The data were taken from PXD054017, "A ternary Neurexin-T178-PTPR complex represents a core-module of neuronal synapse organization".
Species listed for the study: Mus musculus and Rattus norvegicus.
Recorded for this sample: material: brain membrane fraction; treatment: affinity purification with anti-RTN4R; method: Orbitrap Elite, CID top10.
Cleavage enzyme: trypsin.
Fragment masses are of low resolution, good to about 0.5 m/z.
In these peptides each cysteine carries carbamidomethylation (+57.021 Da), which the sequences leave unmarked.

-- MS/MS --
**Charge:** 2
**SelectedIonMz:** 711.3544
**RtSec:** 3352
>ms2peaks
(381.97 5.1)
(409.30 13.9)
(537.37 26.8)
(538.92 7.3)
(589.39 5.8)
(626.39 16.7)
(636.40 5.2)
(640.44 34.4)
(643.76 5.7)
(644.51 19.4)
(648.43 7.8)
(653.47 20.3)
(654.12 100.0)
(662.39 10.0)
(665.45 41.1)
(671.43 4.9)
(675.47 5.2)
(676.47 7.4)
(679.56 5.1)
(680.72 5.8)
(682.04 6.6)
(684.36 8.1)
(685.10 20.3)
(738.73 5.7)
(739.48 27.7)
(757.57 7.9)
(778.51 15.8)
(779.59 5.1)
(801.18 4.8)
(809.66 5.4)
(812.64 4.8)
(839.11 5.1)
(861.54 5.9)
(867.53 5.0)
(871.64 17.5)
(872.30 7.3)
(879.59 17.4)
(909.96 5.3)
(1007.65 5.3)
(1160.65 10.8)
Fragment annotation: 409.30: y3, 537.37: y4, 626.39: b6-H2O, 644.51: b6, 648.43: y5-NH3, 665.45: y5, 739.48: b7-H2O, 757.57: b7, 778.51: y6, 779.59: y6 13C, 861.54: y7-H2O, 867.53: b8-H2O, 879.59: y7, 1007.65: y8, 1160.65: b10
Ranked matches:
- (fo)-LGESQTLQQFSR, 80%